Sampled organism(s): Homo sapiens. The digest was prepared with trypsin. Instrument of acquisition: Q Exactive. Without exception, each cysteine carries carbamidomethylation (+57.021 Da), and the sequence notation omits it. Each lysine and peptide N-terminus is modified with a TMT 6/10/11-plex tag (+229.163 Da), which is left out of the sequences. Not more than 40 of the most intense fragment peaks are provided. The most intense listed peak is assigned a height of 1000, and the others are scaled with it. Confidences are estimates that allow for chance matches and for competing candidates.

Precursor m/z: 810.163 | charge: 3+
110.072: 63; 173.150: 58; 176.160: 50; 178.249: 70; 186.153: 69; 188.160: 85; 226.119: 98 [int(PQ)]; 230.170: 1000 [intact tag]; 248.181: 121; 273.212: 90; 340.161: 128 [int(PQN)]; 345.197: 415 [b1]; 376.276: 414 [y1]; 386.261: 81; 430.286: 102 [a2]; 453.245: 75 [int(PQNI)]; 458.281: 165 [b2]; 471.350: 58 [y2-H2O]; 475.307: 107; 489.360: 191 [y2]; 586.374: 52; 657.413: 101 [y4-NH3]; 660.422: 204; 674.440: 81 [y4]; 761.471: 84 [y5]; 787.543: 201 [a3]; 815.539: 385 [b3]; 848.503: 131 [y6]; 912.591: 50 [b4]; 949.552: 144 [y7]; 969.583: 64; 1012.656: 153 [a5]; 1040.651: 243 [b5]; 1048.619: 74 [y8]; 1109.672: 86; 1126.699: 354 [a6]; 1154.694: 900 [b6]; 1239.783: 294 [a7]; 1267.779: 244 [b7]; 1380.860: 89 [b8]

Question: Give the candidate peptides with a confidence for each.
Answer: DLKPQNILVTSSGQIK, very strong, 99%